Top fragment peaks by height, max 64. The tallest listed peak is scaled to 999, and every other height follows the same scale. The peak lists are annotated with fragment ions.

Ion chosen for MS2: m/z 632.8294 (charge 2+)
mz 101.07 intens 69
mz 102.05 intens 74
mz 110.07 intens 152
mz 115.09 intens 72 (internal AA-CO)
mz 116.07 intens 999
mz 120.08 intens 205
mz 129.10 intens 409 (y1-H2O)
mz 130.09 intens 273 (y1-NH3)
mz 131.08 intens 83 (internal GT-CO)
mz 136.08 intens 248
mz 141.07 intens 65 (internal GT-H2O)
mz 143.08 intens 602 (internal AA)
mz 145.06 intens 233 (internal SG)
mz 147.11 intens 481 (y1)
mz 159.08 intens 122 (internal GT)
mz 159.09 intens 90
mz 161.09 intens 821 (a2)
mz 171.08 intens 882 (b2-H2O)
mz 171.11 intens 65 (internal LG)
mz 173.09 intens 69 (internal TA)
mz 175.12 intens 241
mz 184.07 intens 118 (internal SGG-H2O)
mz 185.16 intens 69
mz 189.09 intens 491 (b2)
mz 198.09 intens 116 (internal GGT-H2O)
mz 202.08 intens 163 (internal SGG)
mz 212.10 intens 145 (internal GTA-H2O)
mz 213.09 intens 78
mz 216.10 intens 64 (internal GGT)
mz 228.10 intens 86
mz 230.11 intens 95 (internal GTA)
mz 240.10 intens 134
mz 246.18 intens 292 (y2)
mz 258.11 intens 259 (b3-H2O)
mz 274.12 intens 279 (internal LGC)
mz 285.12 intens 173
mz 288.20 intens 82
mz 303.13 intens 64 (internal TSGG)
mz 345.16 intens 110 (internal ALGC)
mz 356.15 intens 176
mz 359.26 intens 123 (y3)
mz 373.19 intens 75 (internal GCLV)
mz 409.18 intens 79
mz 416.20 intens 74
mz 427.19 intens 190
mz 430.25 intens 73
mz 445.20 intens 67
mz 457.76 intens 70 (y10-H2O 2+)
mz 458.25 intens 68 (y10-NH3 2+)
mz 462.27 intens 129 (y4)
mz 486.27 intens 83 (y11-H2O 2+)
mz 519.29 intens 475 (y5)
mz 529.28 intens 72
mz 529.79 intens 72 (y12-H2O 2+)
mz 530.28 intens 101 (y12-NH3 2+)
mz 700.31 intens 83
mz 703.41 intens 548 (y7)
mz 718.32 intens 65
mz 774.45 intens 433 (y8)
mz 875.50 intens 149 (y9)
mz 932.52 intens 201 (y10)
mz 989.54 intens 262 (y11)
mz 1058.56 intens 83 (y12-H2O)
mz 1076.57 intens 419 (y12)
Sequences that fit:
1. STSGGTAALGCLVK - 99%
Formula: C52H93N15O19S
Calculated monoisotopic mass: 1263.6493 Da
Precursor mass error: -4.0 ppm
Matched intensity: 73%
Bond coverage: 11 of 13
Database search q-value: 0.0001
Observed mass: 1263.644 Da
Order not fixed by the main ion series: S1-T2, A8-L9

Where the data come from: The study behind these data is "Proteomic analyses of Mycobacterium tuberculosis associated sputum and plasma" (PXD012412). The study's record names Mycobacterium tuberculosis and Homo sapiens. Experimental condition: extract: FASP tryptic digest. Protease used: trypsin. Precursors were fragmented using HCD; instrument: Q Exactive.